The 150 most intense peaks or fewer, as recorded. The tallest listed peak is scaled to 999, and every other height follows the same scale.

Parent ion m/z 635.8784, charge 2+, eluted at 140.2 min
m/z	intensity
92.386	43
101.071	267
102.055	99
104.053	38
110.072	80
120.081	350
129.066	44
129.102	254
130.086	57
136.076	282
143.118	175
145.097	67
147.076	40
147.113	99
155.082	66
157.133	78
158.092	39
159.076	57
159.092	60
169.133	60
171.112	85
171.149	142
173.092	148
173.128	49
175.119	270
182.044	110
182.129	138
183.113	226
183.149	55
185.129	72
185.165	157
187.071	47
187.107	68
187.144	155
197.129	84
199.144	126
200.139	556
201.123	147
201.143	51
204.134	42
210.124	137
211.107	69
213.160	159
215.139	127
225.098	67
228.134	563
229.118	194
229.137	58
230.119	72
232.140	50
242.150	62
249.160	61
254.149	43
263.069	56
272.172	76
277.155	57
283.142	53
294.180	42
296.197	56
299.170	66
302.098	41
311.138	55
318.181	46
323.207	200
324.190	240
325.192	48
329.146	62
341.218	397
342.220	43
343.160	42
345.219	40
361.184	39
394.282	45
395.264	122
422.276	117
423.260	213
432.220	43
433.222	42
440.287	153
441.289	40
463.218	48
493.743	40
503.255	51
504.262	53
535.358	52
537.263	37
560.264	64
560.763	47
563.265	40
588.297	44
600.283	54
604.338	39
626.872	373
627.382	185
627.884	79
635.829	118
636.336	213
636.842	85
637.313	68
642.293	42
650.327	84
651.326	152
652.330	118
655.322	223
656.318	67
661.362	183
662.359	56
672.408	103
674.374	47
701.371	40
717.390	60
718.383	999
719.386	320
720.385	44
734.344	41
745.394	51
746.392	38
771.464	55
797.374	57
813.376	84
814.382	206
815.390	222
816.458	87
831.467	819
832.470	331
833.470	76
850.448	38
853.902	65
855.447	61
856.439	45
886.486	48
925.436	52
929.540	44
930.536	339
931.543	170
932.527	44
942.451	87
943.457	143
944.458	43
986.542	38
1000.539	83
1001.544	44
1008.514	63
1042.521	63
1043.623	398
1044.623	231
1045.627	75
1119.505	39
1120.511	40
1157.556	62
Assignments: 175.119 y1 +R; 232.140 y2 +G; 604.338 y6; 661.362 y7 +G; 718.383 y8 +G; 831.467 y9 +L; 930.536 y10 +V; 1043.623 y11 +L; 228.134 b2 +QV; 341.218 b3 +L; 440.287 b4 +V; 158.092 y1-NH3; 210.124 b2-H2O; 211.107 b2-NH3; 323.207 b3-H2O; 324.190 b3-NH3; 422.276 b4-H2O; 423.260 b4-NH3; 535.358 b5-H2O; 101.071 a1; 200.139 a2; 626.872 p-H2O 2+; 143.118 int(LG-CO); 159.076 int(GT); 171.112 int(LG); 185.165 int(VL-CO); 187.144 int(TL-CO); 197.129 int(TL-H2O); 213.160 int(VL); 215.139 int(TL); 201.143 a2 isotope; 229.137 b2 isotope; 325.192 b3-NH3 isotope; 342.220 b3 isotope; 441.289 b4 isotope; 719.386 y8 isotope; 720.385 y8 2nd isotope; 832.470 y9 isotope; 833.470 y9 2nd isotope; 931.543 y10 isotope; 1044.623 y11 isotope; 1045.627 y11 2nd isotope
ID: QVLVLGGTGTLGR, near certain
Chemical formula: C55H99N17O17
Calculated mass: 1269.7405 Da
Mass error: +1.4 ppm
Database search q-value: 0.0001
Measured neutral mass: 1269.742 Da

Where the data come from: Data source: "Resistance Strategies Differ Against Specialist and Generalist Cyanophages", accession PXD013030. Sample conditions: organism: Synechococcus; treatment: cyanophage infection. The proteins were cleaved with trypsin. Recorded with HCD fragmentation (instrument: Q Exactive).